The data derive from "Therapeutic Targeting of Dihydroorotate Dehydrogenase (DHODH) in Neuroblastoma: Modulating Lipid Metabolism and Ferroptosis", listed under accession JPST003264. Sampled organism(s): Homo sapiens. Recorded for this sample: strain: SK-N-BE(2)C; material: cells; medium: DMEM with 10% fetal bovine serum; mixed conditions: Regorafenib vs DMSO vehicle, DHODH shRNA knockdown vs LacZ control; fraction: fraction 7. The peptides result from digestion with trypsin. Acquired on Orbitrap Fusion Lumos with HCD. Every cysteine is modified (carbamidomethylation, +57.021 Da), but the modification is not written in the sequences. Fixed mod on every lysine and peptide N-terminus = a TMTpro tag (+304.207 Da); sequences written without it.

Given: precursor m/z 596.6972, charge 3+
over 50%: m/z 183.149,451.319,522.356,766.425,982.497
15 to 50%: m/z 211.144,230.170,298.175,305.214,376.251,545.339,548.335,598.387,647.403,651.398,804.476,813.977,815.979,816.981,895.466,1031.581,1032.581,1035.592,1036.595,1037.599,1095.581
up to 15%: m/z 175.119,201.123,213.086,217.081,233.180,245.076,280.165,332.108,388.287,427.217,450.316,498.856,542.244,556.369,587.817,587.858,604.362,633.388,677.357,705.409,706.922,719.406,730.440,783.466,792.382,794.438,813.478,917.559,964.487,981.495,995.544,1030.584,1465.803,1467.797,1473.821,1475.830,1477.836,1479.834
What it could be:
1. AWDDLKK | 0.90
PTMs: only the fixed ones
Elemental formula: C64[13C]21H137N13[15N]6O21
Calculated mass: 1787.0763 Da
Matched intensity: 14%
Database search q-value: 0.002
Source protein: F-box only protein 3 (FBXO3, Q9UK99)
Residues the ladder does not order: W2-D3, L5-K6
Annotated peaks:
ion	m/z
y1+	451.319
y3++	498.856
y4++	556.369
y6++	706.922
b1+	376.251
b3+	677.357
b4+	792.382
whole tag	305.214
Further peaks fit a co-eluting peptide: ATAVM[Oxidation]PDGQFK/3 at m/z 597.00, with b3+ 548.335, y2+ 598.387, b4+ 647.403, y4+ 783.466, b5+ 794.438, y6+ 995.544